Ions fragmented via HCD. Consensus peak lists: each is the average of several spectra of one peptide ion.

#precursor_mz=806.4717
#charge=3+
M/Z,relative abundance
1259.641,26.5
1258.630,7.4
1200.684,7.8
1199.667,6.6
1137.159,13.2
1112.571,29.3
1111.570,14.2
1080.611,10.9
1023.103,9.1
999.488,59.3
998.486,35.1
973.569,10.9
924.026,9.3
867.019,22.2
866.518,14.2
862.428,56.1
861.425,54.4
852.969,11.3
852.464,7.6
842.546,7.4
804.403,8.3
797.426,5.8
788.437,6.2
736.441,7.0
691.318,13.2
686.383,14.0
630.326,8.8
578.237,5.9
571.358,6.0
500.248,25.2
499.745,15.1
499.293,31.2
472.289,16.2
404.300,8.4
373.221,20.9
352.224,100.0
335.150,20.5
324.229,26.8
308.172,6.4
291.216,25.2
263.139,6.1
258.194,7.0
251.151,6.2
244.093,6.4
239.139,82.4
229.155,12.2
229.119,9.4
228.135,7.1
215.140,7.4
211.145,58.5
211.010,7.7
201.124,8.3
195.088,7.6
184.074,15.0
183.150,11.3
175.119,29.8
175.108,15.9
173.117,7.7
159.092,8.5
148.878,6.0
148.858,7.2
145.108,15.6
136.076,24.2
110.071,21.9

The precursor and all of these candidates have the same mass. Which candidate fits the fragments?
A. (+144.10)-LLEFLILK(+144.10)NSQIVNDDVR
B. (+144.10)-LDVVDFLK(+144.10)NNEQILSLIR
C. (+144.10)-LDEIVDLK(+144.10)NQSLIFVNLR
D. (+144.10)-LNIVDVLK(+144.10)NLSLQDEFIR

(+144.10)-LDVVDFLK(+144.10)NNEQILSLIR, listed as B.

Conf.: near certain, 99%
Fragment ions: {"175.119": "y1", "867.019": "y13(2+) 13C", "373.221": "b2", "472.289": "b3", "145.108": "intact tag", "866.518": "y13(2+)", "686.383": "b5", "852.969": "b12(2+) 13C", "1080.611": "y17(2+)", "973.569": "y15(2+)", "924.026": "y14(2+)", "1023.103": "y16(2+)", "1200.684": "y10 13C", "852.464": "b12(2+)", "842.546": "y7", "736.441": "y11(2+)", "258.194": "b1", "1199.667": "y10", "788.437": "b11(2+)", "571.358": "b4"}